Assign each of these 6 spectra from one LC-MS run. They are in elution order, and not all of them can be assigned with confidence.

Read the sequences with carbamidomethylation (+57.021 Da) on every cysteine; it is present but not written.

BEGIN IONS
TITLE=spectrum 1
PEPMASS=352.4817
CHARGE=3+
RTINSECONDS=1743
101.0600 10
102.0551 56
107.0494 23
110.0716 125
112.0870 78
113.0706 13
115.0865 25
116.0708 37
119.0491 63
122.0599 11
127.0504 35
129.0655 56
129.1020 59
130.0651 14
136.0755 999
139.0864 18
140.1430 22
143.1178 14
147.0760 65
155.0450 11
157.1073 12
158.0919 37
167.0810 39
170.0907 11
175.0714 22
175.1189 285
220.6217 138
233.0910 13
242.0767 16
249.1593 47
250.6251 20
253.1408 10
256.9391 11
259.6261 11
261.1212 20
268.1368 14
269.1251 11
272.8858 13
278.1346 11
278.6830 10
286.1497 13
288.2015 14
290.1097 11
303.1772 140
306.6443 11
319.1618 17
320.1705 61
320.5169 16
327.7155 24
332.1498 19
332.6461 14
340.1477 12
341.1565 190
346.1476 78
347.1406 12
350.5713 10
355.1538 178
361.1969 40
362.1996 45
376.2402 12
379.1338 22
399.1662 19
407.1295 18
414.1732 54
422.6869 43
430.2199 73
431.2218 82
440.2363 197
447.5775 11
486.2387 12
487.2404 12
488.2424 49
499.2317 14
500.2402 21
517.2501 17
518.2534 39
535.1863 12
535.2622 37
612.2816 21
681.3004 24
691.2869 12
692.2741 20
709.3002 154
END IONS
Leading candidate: LYS[Phospho]GDHQR
Confidence: 99%
Fragment assignments:
y1	175.1189
y2	303.1772
y3	440.2363
y3^2+	220.6217
y4^2+	278.1346
y5	612.2816
y5^2+	306.6443
y1-18	157.1073
y1-17	158.0919
y2-17	286.1497
y6-98	681.3004
y6-98^2+	341.1565
y7-98^2+	422.6869
a2	249.1593
H immonium	110.0716
R-17 immonium	112.0870
Y immonium	136.0755

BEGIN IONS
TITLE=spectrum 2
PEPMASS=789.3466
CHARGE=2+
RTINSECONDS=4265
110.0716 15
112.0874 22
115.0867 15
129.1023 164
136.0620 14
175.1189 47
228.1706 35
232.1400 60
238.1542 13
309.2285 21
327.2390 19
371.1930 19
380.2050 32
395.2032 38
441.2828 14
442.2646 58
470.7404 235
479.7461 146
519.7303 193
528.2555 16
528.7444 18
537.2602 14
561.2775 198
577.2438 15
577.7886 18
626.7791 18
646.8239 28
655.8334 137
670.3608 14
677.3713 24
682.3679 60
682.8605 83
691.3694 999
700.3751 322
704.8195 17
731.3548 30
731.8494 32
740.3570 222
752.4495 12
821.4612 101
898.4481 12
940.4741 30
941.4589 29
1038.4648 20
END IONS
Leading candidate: VKVDGPRS[Phospho]PS[Phospho]YGR
Confidence: 98%
Fragment assignments:
y1	175.1189
y2	232.1400
y3	395.2032
b2	228.1706
b3	327.2390
b4	442.2646
y5-98	561.2775
y9-98^2+	519.7303
y10-98^2+	577.2438
y11-98^2+	626.7791
b3-18	309.2285
b8-98	821.4612
precursor-98^2+	740.3570
R-17 immonium	112.0874

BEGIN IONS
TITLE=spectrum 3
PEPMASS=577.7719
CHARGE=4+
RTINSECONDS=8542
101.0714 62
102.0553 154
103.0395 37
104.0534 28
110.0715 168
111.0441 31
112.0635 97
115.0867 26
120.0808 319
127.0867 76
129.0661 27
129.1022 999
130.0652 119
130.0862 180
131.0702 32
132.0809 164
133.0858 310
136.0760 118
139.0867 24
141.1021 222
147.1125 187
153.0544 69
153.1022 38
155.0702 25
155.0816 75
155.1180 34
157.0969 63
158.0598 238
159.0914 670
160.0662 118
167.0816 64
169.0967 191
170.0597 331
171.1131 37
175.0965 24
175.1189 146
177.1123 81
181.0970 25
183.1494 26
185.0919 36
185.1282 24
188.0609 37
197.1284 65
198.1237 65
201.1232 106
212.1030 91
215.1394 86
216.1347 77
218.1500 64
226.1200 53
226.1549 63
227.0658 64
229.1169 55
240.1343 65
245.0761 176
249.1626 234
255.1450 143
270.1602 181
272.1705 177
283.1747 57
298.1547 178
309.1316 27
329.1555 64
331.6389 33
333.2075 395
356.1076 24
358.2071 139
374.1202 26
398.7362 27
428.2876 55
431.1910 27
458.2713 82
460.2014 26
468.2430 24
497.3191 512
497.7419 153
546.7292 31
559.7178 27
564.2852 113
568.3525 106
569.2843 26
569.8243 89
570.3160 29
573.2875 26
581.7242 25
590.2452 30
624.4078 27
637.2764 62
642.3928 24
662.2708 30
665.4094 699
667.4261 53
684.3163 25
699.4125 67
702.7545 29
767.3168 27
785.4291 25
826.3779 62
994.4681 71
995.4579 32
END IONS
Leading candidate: WKELSKEDLSPAFDHS[Phospho]PNK
Confidence: 90%
Fragment assignments:
y1	147.1125
y3	358.2071
y5	662.2708
y5^2+	331.6389
y9^2+	546.7292
y10^2+	590.2452
y1-18	129.1022
y1-17	130.0862
y5-98	564.2852
y7-98	826.3779
y9-98	994.4681
y9-98^2+	497.7419
y10-17^2+	581.7242
b2-17	298.1547
int. PAFD	431.1910
int. SKED	460.2014
E immonium	102.0553
H immonium	110.0715
F immonium	120.0808
W immonium	159.0914

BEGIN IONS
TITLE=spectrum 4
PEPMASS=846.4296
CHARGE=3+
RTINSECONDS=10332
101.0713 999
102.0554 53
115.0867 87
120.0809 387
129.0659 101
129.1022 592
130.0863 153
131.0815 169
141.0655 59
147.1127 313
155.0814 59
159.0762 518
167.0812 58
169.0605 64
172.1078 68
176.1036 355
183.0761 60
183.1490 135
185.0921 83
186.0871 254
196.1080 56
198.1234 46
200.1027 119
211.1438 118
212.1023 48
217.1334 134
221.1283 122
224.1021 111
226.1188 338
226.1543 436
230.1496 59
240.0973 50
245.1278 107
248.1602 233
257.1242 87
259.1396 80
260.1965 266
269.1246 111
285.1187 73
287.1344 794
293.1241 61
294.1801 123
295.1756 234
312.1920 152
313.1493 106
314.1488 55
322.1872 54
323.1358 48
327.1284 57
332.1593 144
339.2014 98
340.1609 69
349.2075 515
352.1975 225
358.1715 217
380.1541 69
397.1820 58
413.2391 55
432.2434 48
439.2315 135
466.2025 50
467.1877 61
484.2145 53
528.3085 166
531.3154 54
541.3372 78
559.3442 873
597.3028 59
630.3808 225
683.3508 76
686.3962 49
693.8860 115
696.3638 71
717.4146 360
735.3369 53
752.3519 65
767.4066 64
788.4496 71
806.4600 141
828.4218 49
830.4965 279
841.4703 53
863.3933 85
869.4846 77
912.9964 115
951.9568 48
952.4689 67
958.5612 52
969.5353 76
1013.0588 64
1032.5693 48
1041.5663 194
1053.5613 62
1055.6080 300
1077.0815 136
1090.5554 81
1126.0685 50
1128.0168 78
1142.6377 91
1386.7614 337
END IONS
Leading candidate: TGQAGSLSGS[Phospho]PKPFSPQLSAPITTK
Confidence: 90%
Lower-ranked matches: TGQAGSLS[Phospho]GSPKPFSPQLSAPITTK (5%)
Same sequence; the site is what is uncertain.
Fragment assignments (first sequence):
y1	147.1127
y2	248.1602
y3	349.2075
y5	559.3442
y6	630.3808
y7	717.4146
y8	830.4965
y9	958.5612
y10	1055.6080
y10^2+	528.3085
y11	1142.6377
y13	1386.7614
y13^2+	693.8860
y15^2+	806.4600
y21^2+	1090.5554
y22^2+	1126.0685
b2	159.0762
b3	287.1344
b4	358.1715
y1-18	129.1022
y1-17	130.0863
y2-18	230.1496
y5-18	541.3372
y17-98^2+	869.4846
y18-98^2+	912.9964
y19-98^2+	969.5353
y20-98^2+	1013.0588
y21-98^2+	1041.5663
y22-98^2+	1077.0815
b2-18	141.0655
b3-18	269.1246
b4-18	340.1609
b5-18	397.1820
b6-18	484.2145
b7-18	597.3028
a2	131.0815
a3	259.1396
int. AG	129.0659
int. SP-18	167.0812
int. QA-28	172.1078
int. PI-28	183.1490
int. SP	185.0921
int. GQ	186.0871
int. PQ-28	198.1234
int. QA	200.1027
int. PI	211.1438
int. PF-28	217.1334
int. PQ	226.1188
int. PK	226.1543
int. PF	245.1278
int. GQA	257.1242
int. PIT-18	294.1801
int. PIT	312.1920
int. SPQ	313.1493
int. PFS-18	314.1488
int. PFS	332.1593
int. PQL	339.2014
int. PITT	413.2391
Q immonium	101.0713
F immonium	120.0809

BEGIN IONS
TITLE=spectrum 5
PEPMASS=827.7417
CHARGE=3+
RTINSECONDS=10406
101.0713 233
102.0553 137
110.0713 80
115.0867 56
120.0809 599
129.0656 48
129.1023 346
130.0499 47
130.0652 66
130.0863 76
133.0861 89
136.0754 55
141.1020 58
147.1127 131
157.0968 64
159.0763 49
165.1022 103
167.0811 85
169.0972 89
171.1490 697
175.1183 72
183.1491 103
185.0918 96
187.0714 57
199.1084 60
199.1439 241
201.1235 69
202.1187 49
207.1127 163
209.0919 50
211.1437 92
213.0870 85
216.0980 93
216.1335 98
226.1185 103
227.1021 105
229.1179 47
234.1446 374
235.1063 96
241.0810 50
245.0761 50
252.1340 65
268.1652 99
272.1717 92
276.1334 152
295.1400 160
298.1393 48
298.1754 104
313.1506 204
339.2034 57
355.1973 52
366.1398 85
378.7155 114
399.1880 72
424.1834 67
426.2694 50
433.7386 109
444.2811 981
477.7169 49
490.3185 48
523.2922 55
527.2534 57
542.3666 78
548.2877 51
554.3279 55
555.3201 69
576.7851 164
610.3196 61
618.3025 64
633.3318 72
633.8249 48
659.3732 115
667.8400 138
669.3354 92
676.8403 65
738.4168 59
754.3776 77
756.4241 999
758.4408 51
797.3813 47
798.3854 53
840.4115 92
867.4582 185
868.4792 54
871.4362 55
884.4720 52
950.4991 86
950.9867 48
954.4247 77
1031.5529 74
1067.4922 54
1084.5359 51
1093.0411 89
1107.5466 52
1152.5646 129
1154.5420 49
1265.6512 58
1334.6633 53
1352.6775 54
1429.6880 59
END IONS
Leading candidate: VVS[Phospho]SEGGRPSVDLSFQPSQPLSK
Confidence: 75%
Lower-ranked matches: VVSS[Phospho]EGGRPSVDLSFQPSQPLSK (25%)
Same sequence; the site is what is uncertain.
Fragment assignments (first sequence):
y1	147.1127
y2	234.1446
y4	444.2811
y6	659.3732
y7	756.4241
y7^2+	378.7155
y9	1031.5529
y18^2+	950.4991
b2	199.1439
b3	366.1398
y1-18	129.1023
y1-17	130.0863
y2-18	216.1335
y4-18	426.2694
y5-18	554.3279
y7-18	738.4168
y8-17	867.4582
y8-18^2+	433.7386
y21-98^2+	1093.0411
b3-98	268.1652
b4-98	355.1973
b8-98	754.3776
b12-98	1152.5646
b12-98^2+	576.7851
b13-98	1265.6512
b13-98^2+	633.3318
b14-98	1352.6775
b14-98^2+	676.8403
a2	171.1490
int. PS-28	157.0968
int. EG-28	159.0763
int. PS-18	167.0811
int. PL-28	183.1491
int. PS	185.0918
int. EG	187.0714
int. LS	201.1235
int. SF-28	207.1127
int. PL	211.1437
int. SQ	216.0980
int. QP	226.1185
int. DL	229.1179
int. SF	235.1063
int. FQ	276.1334
int. QPS-18	295.1400
int. PLS	298.1754
int. QPS	313.1506
int. QPL	339.2034
int. PSVD	399.1880
int. PSQPLS	610.3196
Q immonium	101.0713
E immonium	102.0553
F immonium	120.0809

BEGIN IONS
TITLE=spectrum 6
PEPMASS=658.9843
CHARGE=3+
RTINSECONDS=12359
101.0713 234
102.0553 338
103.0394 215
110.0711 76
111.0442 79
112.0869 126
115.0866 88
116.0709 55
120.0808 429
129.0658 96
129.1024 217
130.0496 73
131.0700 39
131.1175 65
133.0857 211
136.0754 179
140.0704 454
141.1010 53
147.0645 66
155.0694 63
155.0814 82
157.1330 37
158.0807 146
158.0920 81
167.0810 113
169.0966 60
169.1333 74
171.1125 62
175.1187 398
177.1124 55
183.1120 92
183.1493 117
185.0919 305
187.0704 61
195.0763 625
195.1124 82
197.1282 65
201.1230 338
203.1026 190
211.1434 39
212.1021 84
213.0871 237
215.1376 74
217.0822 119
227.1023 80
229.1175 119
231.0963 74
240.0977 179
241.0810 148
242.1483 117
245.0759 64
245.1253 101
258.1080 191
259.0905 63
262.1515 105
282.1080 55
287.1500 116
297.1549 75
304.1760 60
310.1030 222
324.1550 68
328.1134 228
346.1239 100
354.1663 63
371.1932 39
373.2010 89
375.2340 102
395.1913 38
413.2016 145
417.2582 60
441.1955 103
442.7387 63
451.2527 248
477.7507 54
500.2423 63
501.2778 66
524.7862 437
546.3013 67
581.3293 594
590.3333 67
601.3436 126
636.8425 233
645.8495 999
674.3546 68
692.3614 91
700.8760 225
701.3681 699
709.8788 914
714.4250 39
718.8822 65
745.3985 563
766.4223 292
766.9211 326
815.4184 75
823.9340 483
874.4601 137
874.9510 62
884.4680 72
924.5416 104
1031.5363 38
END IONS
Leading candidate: ETDLQELFRPFGS[Phospho]ISR
Confidence: 99%
Fragment assignments:
y1	175.1187
y2	262.1515
y3	375.2340
y8^2+	500.2423
y13^2+	815.4184
b2	231.0963
b3	346.1239
y1-17	158.0920
y2-17	245.1253
y5-98	501.2778
y7-98	745.3985
y7-98^2+	373.2010
y8-98^2+	451.2527
y9-98^2+	524.7862
y10-98^2+	581.3293
y11-98^2+	645.8495
y12-98^2+	709.8788
y13-98^2+	766.4223
y14-98^2+	823.9340
y15-98^2+	874.4601
b2-18	213.0871
b3-18	328.1134
b4-18	441.1955
a1	102.0553
a2	203.1026
int. IS-18	183.1120
int. IS	201.1230
int. TD	217.0822
int. DL	229.1175
int. QE-18	240.0977
int. LQ	242.1483
int. QE	258.1080
int. FR	304.1760
int. LQE	371.1932
int. LFR	417.2582
int. ELFR	546.3013
Q immonium	101.0713
R-17 immonium	112.0869
F immonium	120.0808
y13-98^2+ iso1	766.9211

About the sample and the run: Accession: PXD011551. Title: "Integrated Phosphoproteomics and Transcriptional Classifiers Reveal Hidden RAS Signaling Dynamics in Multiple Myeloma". Sample organism: Homo sapiens. Experimental condition: health: multiple myeloma; strain: AMO-1; extract: phosphopeptide enrichment (Fe3+-IMAC). The proteins were cleaved with trypsin. The spectra come from Q Exactive Plus, and fragmentation was by HCD.